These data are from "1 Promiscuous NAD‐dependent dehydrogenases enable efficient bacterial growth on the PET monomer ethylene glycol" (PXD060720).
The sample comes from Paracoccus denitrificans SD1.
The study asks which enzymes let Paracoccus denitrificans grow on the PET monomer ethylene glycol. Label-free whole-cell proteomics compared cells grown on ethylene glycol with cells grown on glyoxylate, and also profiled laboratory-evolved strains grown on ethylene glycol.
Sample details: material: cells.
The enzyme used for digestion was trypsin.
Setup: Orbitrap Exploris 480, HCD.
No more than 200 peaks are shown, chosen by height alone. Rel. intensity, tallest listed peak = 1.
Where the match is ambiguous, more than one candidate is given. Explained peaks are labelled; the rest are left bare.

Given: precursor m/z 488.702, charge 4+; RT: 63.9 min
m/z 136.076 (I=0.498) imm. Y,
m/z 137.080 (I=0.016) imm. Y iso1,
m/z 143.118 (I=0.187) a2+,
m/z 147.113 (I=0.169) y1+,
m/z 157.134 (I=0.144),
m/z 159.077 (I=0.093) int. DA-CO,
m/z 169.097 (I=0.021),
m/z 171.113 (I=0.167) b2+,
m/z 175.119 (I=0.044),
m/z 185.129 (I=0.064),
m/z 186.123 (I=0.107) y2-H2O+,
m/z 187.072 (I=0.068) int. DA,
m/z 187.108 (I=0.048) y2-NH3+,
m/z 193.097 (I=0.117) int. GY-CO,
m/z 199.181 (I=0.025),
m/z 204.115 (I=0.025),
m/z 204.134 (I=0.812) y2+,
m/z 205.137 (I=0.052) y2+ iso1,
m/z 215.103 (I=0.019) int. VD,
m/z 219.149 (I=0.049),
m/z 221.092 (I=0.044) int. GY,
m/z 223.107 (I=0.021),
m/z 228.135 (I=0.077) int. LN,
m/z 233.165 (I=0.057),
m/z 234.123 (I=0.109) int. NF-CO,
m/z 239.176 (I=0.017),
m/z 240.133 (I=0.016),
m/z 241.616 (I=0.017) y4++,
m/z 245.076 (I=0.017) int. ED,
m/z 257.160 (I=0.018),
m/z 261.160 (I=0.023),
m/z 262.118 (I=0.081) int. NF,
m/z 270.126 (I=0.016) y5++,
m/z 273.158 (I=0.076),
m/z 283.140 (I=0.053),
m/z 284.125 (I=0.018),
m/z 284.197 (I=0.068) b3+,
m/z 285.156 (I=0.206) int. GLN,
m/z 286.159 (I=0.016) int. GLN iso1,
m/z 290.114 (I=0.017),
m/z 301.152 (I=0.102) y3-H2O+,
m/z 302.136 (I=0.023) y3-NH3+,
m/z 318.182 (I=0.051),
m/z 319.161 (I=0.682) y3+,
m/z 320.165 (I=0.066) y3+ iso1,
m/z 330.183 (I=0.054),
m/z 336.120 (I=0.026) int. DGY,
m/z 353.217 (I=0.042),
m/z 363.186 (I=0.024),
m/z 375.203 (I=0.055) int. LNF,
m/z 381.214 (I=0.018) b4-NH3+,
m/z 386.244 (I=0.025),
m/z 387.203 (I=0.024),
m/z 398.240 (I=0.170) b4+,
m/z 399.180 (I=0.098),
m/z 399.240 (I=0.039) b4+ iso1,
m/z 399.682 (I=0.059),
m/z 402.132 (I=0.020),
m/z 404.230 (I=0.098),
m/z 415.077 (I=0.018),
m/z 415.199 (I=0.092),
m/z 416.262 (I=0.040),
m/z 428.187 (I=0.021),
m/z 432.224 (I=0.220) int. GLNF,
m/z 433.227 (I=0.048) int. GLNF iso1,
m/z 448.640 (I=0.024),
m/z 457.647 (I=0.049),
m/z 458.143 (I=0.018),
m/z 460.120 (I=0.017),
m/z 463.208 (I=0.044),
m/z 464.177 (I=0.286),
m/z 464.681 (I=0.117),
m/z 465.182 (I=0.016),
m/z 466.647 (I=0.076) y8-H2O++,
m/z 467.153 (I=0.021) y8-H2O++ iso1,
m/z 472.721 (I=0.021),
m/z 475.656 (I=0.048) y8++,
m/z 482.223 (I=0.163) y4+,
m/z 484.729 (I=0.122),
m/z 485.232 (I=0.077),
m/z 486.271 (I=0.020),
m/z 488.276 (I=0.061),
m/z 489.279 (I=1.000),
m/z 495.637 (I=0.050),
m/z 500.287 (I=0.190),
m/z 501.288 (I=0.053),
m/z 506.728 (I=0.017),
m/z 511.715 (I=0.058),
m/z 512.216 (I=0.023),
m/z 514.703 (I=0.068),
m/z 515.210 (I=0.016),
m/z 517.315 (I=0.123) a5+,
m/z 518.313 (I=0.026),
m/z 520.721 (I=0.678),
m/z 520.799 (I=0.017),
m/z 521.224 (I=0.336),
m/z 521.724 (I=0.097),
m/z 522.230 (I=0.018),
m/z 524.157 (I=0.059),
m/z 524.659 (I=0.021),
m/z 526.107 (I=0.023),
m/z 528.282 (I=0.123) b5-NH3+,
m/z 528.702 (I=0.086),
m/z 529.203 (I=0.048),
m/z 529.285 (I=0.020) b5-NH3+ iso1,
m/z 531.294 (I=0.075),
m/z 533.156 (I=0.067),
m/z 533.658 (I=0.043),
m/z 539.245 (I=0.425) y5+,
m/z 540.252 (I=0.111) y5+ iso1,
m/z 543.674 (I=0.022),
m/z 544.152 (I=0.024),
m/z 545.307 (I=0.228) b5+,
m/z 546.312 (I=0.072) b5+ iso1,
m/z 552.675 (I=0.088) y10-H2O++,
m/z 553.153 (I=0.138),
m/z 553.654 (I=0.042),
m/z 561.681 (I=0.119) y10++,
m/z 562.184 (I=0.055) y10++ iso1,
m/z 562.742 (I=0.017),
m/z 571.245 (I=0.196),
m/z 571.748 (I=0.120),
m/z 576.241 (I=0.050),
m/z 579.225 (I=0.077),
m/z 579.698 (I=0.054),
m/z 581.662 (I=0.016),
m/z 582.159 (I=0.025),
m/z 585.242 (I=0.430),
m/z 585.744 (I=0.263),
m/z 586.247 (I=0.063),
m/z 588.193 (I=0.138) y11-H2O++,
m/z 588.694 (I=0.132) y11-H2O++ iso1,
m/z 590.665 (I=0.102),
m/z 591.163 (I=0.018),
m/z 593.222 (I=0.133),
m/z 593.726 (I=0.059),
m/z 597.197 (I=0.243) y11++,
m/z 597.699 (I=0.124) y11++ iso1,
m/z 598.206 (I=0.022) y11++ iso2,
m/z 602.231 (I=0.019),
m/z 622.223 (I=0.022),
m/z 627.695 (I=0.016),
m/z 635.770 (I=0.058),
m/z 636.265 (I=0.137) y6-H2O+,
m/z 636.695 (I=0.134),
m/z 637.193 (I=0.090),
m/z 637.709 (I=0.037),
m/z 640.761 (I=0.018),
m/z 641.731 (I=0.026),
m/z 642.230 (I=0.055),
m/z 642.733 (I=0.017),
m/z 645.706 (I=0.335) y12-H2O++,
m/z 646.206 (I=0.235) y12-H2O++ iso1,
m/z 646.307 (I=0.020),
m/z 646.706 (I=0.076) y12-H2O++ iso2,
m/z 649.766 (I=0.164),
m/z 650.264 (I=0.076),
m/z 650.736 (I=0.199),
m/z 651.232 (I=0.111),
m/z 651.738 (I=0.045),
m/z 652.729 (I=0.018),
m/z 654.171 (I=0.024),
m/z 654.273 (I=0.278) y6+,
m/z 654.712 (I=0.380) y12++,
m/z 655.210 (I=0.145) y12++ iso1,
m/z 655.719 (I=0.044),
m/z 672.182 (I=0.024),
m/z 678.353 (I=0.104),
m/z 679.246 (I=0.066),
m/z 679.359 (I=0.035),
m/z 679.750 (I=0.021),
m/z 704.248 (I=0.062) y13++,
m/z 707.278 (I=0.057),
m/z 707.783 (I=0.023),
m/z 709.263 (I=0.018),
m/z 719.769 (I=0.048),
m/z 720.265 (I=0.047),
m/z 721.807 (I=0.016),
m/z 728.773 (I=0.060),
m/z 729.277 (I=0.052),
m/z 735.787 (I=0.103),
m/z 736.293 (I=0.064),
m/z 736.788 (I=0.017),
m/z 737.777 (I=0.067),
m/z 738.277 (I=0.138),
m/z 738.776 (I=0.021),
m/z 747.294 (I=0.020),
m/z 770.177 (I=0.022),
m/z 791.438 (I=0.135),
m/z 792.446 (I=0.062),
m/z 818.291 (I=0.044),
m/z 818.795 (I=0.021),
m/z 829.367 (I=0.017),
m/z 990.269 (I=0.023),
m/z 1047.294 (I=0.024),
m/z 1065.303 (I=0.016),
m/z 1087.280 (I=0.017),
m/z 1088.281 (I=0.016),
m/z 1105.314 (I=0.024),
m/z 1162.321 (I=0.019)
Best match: IGLNFVDAGDEEDGYDGK with a calcium ion in place of two protons (+37.947 Da) (unlocalised)
Reliability: highly likely, 90%
Alternatives: -
From protein: Outer membrane porin (Pden_2763, A1B5Q3)
Protein's organism: Paracoccus denitrificans
Measured neutral mass: 1950.779 Da